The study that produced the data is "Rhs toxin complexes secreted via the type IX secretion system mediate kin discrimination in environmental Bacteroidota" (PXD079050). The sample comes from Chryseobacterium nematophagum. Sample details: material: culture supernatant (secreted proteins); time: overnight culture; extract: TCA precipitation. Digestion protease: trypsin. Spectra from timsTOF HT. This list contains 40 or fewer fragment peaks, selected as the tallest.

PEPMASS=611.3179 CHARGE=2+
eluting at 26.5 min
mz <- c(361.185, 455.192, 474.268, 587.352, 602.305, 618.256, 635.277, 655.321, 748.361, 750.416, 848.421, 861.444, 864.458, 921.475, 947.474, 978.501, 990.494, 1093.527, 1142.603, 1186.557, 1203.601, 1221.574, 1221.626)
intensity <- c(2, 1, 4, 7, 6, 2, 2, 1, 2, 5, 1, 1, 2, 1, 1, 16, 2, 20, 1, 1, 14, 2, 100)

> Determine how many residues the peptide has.
11 residues.

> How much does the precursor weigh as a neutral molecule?
Computed: 1220.621 Da. Method: (m/z − 1.00728) × 2.

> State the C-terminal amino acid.
It is arginine (R).

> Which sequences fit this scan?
{"KDGGNYLLEGR": 0.99}

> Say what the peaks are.
361.185 is y3; 455.192 is b5-NH3; 474.268 is y4; 587.352 is y5; 602.305 is precursor-H2O 2+; 618.256 is b6-NH3; 635.277 is b6; 748.361 is b7; 750.416 is y6; 861.444 is b8; 864.458 is y7; 921.475 is y8; 978.501 is y9; 990.494 is b9; 1093.527 is y10; 1221.626 is precursor

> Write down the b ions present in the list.
b6, b7, b8 and b9.